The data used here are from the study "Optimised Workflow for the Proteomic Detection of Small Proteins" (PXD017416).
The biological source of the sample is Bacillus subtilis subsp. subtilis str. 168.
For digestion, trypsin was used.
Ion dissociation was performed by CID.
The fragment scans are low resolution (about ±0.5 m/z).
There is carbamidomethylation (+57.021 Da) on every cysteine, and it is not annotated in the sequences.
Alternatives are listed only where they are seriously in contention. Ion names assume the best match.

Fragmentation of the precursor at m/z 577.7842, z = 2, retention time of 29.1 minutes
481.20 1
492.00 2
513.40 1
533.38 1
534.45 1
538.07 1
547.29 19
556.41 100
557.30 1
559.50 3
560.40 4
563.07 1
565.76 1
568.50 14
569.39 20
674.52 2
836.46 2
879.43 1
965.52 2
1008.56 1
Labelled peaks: 568.50 precursor-H2O^2
Top candidate: SFMDRAK[Carbamyl]EK, 65%; else SFMDRAKEK[Carbamyl], 5%; else another sequence or form, 30%
The site of the modification is ambiguous.